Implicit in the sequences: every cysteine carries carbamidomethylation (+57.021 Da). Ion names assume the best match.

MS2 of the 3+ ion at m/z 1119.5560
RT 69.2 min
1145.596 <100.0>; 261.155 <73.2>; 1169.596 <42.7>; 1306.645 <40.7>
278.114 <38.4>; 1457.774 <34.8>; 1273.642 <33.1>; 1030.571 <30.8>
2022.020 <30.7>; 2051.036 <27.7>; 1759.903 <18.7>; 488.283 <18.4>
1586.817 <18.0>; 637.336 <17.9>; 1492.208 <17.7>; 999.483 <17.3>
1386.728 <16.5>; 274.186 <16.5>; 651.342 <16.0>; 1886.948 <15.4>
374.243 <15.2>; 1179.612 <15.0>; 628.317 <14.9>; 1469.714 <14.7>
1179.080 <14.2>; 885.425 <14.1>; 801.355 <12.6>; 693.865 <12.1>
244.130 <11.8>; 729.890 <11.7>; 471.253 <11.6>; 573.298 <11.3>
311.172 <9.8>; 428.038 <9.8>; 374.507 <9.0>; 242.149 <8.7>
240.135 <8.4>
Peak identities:
261.16 → y2
374.24 → y3
488.28 → y4
651.34 → y5
999.48 → y8
1169.60 → y10
1306.65 → y11
1469.71 → y12
885.43 → y15++
278.11 → b2
1030.57 → b8
1145.60 → b9
573.30 → b9++
1273.64 → b10
637.34 → b10++
1386.73 → b11
693.87 → b11++
1457.77 → b12
1586.82 → b13
1886.95 → b16
1179.08 → b20++
244.13 → y2-NH3
471.25 → y4-NH3
628.32 → b10-H2O++
242.15 → int(QL)
Candidate sequences:
1) YNQLLRIEDQLAETAQYHGINSFYNLNK picked at isotope +1 (likely, 75%)
2) YNQLLRIEDQLAETAQ[Deamidated]YHGINSFYNLNK (long shot, 15%)
Protein match: Enolase (eno, P37869)
Protein positions: 403-430
Taxon: Bacillus subtilis
Measured neutral mass: 3355.646 Da (M+1 peak)

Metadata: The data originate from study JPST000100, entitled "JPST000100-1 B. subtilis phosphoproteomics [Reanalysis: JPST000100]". The analysed material came from Bacillus subtilis. Sample conditions: extract: phosphopeptide enrichment. Protease used: trypsin. Recorded on TripleTOF 5600.